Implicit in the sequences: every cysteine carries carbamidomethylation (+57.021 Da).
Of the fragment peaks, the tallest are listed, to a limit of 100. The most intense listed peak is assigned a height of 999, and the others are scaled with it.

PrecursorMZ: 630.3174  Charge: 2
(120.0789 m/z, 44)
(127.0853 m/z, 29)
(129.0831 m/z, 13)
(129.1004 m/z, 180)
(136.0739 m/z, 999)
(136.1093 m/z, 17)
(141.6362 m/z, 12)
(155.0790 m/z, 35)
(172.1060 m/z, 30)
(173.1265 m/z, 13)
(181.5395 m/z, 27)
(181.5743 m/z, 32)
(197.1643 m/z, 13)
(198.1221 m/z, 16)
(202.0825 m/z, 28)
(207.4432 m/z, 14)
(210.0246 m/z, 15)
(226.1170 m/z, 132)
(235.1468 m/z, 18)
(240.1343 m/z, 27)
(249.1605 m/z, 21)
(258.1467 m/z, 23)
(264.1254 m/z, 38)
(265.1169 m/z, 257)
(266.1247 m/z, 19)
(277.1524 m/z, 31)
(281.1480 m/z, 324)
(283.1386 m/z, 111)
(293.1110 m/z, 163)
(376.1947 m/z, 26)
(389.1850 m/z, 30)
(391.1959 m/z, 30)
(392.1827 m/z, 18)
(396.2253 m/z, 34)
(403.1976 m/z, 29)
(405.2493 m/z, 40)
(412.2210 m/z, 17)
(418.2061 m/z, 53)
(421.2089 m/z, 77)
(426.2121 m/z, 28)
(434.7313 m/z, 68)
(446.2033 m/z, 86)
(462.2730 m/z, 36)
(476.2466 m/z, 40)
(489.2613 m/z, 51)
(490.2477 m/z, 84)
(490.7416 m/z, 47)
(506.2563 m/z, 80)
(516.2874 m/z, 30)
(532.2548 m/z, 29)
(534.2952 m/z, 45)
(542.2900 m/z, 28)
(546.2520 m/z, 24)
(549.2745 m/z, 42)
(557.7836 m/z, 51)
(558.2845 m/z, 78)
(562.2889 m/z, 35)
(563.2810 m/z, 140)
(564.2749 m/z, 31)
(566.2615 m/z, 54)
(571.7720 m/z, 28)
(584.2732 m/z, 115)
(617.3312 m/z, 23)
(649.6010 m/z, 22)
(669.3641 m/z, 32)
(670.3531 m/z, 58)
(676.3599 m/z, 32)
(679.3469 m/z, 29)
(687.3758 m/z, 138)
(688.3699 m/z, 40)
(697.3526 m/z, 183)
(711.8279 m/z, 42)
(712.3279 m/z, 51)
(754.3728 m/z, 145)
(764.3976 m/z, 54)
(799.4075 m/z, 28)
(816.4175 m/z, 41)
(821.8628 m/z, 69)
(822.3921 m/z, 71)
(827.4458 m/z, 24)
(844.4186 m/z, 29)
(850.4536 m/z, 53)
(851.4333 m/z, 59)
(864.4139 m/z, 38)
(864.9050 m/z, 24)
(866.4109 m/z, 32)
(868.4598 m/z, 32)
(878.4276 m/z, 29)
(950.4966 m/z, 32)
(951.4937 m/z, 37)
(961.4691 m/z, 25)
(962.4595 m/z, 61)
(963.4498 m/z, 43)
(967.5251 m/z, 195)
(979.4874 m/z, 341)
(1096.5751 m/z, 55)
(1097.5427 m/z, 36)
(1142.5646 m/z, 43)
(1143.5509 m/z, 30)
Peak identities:
- y2 +YV, 281.1480
- y4 +PQ, 506.2563
- y5 +G, 563.2810
- y6 +L, 676.3599
- y8 +KY, 967.5251
- y9 +E, 1096.5751
- b2 +YE, 293.1110
- b3 +K, 421.2089
- b4 +Y, 584.2732
- b5 +L, 697.3526
- b6 +G, 754.3728
- b7 +P, 851.4333
- b7++, 426.2121
- b8 +Q, 979.4874
- b8++, 490.2477
- b9 +Y, 1142.5646
- b9++, 571.7720
- y3-H2O, 391.1959
- y3-NH3, 392.1827
- y5-NH3, 546.2520
- y7-NH3, 822.3921
- y8-NH3, 950.4966
- b3-H2O, 403.1976
- b4-H2O, 566.2615
- b5-H2O, 679.3469
- b8-H2O, 961.4691
- b8-NH3, 962.4595
- a2, 265.1169
- a8, 951.4937
- int(PQ-CO), 198.1221
- int(PQ), 226.1170
- int(EK-H2O), 240.1343
- int(YL-CO), 249.1605
- int(EK), 258.1467
- int(YL), 277.1524
- int(GPQ), 283.1386
- int(LGPQ), 396.2253
- int(KYL), 405.2493
- int(GPQY), 446.2033
- int(KYLG), 462.2730
- imm Y, 136.0739
Leading candidate: YEKYLGPQYV
Confidence: 99%
Chemical formula: C61H86N12O17; Theoretical neutral mass: 1258.6234 Da; Precursor error: -2.5 ppm; Cleavages seen: 9 of 9; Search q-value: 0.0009; Organism: Homo sapiens; Measured neutral mass: 1258.620 Da

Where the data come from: The sample originates from Homo sapiens. Experimental condition: material: tear fluid; extract: endogenous peptides (10 kDa filtrate). No protease was used to prepare these peptides. MS2 spectra: HCD, acquired on Orbitrap Eclipse.